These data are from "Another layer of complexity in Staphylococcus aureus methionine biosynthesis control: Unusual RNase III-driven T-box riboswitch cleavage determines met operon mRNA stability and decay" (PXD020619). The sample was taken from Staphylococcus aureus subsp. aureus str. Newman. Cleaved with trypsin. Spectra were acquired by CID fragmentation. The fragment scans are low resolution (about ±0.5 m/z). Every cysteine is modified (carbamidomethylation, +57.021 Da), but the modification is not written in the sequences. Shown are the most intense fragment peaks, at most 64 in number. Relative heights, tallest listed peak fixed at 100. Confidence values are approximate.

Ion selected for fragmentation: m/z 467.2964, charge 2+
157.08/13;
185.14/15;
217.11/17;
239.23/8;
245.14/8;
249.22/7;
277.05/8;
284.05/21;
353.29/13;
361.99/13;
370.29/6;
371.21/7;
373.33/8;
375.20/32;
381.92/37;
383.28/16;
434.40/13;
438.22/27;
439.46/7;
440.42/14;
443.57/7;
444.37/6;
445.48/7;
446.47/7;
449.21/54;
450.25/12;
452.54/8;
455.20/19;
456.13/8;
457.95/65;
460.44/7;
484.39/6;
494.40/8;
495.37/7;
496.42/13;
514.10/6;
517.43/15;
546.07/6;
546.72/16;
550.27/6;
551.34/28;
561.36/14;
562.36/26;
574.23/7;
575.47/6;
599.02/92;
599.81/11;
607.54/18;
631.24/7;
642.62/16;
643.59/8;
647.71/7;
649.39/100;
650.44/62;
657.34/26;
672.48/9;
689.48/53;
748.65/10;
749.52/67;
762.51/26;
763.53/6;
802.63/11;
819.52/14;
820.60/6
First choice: AIVVIPEGK[Label:13C(6)15N(2)] (98%)
Monoisotopic mass: 932.5786 Da | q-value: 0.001 | Protein's organism: Staphylococcus aureus | Measured neutral mass: 932.578 Da | Residues the ladder does not order: A1-I2, P6-K9
Fragment ions:
157.08,a2+
185.14,b2+
375.20,y7++
383.28,b4+
438.22,y4+
457.95,p-H2O++
496.42,b5+
551.34,y5+
650.44,y6+
749.52,y7+